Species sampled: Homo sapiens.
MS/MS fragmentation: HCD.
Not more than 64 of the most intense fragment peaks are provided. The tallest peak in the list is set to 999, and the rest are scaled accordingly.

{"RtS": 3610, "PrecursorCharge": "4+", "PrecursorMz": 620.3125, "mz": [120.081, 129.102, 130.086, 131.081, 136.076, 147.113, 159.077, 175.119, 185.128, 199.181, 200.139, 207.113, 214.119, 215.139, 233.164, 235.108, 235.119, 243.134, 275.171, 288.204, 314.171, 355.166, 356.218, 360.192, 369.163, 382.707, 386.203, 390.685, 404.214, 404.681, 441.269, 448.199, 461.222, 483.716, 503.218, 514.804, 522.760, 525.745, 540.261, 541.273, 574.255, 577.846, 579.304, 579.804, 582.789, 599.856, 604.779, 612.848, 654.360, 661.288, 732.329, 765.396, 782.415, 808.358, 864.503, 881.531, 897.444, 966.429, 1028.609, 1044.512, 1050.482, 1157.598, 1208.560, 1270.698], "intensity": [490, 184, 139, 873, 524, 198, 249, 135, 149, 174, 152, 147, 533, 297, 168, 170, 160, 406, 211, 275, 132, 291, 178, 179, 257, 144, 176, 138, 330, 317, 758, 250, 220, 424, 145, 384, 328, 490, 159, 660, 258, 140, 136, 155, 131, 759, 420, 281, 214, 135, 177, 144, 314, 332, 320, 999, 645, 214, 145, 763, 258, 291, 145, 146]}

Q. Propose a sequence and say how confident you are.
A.
1) SAPHMHAYALELLFDQLHEGAK	99%

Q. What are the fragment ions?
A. y1 at 147.11; y3 at 275.17; y4 at 404.21; y5 at 541.27; y6 at 654.36; y7 at 782.42; y8 at 897.44; y9 at 1044.51; y9²⁺ at 522.76; y10 at 1157.60; y10²⁺ at 579.30; y11 at 1270.70; b2 at 159.08; b6 at 661.29; b7 at 732.33; b8²⁺ at 448.20; b9 at 966.43; b9²⁺ at 483.72; b10²⁺ at 540.26; b11 at 1208.56; b11²⁺ at 604.78; y1-H2O at 129.10; y1-NH3 at 130.09; y2-H2O at 200.14; y4-H2O at 386.20; y7-NH3 at 765.40; y7-H2O²⁺ at 382.71; a2 at 131.08; internal-AL at 185.13; internal-AY-CO at 207.11; internal-LE-CO at 215.14; internal-AY at 235.11; internal-PH at 235.12; internal-LE at 243.13; internal-ALE at 314.17; internal-LEL at 356.22; internal-PHMH at 503.22; internal-PHMHA at 574.26; Imm-F at 120.08; Imm-Y at 136.08; y10²⁺+i at 579.80

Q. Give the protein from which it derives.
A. Protein-L-isoaspartate(D-aspartate) O-methyltransferase (PCMT1, P22061), residues 60 to 81.

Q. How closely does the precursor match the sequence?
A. Referenced to the computed m/z of 620.3113, the error is +1.9 ppm.

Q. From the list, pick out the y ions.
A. y1, y3, y4, y5, y6, y7, y8, y9, y10 and y11.